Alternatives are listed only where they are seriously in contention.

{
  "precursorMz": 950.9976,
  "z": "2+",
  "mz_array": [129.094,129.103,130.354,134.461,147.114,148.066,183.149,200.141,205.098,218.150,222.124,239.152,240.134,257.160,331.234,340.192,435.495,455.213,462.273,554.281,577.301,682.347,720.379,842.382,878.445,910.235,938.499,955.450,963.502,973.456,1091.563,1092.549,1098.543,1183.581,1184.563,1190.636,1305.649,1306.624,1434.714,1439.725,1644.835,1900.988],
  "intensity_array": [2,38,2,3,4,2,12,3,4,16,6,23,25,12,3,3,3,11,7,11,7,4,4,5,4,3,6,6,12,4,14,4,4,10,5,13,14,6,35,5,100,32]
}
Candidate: KQPIEDVQC(cam)IIDMIAK
Estimated probability: 99%
Modifications: carbamidomethylation on C9 | Chemical formula: C82H141N21O26S2 | Theoretical neutral mass: 1899.9798 Da | Error: +0.4 ppm | Matched intensity: 83% | Backbone bonds with an ion: 12 of 15 | Measured neutral mass: 1899.981 Da | Order not fixed by the main ion series: K1-Q2, P3-I4
Ions assigned: y14 = 1644.84, y1-H2O = 129.10, y12 = 1434.71, precursor = 1900.99, b2-NH3 = 240.13, b2-H2O = 239.15, y2 = 218.15, y11 = 1305.65, y9 = 1091.56, y10 = 1190.64, b2 = 257.16, y8 = 963.50, int(PIED) = 455.21, int(PIEDV) = 554.28, y5 = 577.30, y4 = 462.27, b8 = 938.50, b12 = 1439.73, int(PIEDVQ) = 682.35, b9 = 1098.54, y15-NH3++ = 878.45, y1 = 147.11, y3 = 331.23, y2-H2O = 200.14

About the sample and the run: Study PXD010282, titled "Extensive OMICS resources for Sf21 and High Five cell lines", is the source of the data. Species listed for the study: Spodoptera frugiperda and Trichoplusia ni. Conditions of this sample: strain: High Five; material: cells; extract: tryptic peptides, high pH reversed-phase prefractionated; method: MaxQuant Andromeda peak list, HCD FTMS. Enzymatic digestion was performed using trypsin. These are deconvoluted peaks, so an ion of higher charge, the precursor included, can appear at its 1+ m/z.